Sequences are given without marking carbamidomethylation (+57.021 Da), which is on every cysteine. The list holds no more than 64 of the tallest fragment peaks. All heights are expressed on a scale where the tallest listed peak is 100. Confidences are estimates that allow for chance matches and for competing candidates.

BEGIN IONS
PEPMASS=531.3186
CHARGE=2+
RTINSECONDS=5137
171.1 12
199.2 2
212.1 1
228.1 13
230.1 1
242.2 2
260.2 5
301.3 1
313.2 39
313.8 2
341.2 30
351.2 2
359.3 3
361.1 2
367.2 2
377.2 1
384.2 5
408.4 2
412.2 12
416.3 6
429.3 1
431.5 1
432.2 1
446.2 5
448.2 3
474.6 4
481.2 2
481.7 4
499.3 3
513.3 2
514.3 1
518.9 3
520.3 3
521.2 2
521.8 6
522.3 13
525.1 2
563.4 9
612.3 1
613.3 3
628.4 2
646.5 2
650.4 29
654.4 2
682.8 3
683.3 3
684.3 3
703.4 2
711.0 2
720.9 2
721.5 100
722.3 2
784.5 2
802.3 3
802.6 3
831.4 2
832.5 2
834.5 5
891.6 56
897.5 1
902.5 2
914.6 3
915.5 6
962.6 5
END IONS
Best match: VAGIASFGVLK
Confidence: almost certain
Chemical formula: C50H84N12O13
Calculated monoisotopic mass: 1060.6281 Da
Explained intensity: 80%
Backbone bonds with an ion: 10 of 10
From protein: Uncharacterized protein (AB1Y20_010746, A0AB34ITN7)
Stretches of unproven order: none
Peak identities: [(260.2, "y2"), (359.3, "y3"), (416.3, "y4"), (563.4, "y5"), (650.4, "y6"), (721.5, "y7"), (834.5, "y8"), (891.6, "y9"), (446.2, "y9 2+"), (962.6, "y10"), (171.1, "b2"), (228.1, "b3"), (341.2, "b4"), (412.2, "b5"), (499.3, "b6"), (703.4, "b8"), (915.5, "b10"), (313.2, "a4"), (384.2, "a5"), (522.3, "parent-H2O 2+"), (722.3, "y7 M+1")]

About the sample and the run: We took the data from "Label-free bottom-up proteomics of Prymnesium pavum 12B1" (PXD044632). The sample was taken from Prymnesium parvum. Experimental condition: strain: 12B1; material: lyophilized cell pellet; extract: tryptic peptides (urea/SDS lysate). Digestion of the proteins employed trypsin. Run on Orbitrap Fusion, fragmented with CID. Low-resolution MS/MS; allow 0.5 m/z on fragment masses.